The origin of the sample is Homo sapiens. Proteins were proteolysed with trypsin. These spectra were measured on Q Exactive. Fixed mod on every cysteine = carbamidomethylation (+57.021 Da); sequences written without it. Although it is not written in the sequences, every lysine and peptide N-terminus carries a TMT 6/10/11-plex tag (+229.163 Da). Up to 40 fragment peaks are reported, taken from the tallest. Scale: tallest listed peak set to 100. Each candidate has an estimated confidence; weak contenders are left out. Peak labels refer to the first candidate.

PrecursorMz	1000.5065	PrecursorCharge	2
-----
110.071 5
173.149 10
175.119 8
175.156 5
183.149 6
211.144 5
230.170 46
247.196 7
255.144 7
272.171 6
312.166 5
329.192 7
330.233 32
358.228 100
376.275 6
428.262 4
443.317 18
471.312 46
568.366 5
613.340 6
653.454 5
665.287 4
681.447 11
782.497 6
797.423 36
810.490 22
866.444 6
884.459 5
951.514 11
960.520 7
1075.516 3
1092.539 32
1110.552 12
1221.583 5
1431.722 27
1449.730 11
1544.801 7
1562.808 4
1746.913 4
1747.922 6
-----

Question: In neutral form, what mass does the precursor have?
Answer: Neutral mass: 1998.998 Da; formula: (m/z − 1.00728) × 2.

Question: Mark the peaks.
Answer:
y(1) +R 175.119
y(2) +P 272.171
y(3) +G 329.192
y(4) +V 428.262
y(6) +GQ 613.340
y(8) +PS 797.423
b(1) +Q 358.228
b(2) +L 471.312
b(3) +P 568.366
b(4) +L 681.447
b(5) +E 810.490
y(2)-NH3 255.144
y(3)-NH3 312.166
y(9)-H3PO4 866.444
y(11)-H3PO4 1092.539
y(12)-H3PO4 1221.583
y(14)-H3PO4 1431.722
y(15)-H3PO4 1544.801
a(1) 330.233
a(2) 443.317
a(4) 653.454
a(5) 782.497
p-H3PO4++ 951.514
internal-LP-CO 183.149
internal-LP 211.144
intact tag 230.170

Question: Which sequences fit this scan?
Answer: QLPLEPES[Phospho]PSGQVGPR
Assignment confidence: 0.99

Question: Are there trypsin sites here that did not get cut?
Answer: Missed sites: 0.